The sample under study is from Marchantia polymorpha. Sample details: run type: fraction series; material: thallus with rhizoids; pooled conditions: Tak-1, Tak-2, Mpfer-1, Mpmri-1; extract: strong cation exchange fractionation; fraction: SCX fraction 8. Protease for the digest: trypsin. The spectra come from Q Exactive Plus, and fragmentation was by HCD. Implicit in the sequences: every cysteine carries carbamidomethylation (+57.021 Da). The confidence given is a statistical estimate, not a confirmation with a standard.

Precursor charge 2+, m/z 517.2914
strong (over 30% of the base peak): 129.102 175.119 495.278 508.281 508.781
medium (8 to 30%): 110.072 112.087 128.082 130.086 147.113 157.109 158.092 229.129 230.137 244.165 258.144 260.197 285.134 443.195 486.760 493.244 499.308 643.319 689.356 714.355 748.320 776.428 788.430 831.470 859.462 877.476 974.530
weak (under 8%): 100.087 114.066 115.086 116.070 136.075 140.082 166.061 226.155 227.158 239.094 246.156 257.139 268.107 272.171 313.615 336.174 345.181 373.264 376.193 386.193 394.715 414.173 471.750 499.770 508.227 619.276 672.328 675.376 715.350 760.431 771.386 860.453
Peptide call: RTTTTQVAR - confident
Elemental formula: C41H76N16O15
Precursor mass error: +0.6 ppm
Share of listed intensity explained: 45%
Cleavages seen: 6 of 8
Observed mass: 1032.568 Da
Order not fixed by the main ion series: T4-Q6
Marked peaks: 175.119 [y1], 246.156 [y2], 675.376 [y6], 776.428 [y7], 877.476 [y8], 689.356 [b6], 345.181 [b6²⁺], 788.430 [b7], 394.715 [b7²⁺], 859.462 [b8], 157.109 [y1-H2O], 158.092 [y1-NH3], 229.129 [y2-NH3], 860.453 [y8-NH3], 672.328 [b6-NH3], 336.174 [b6-H2O²⁺], 771.386 [b7-NH3], 760.431 [a7], 831.470 [a8], 508.281 [p-H2O²⁺], 508.781 [p-NH3²⁺], 112.087 [R-NH3 immonium]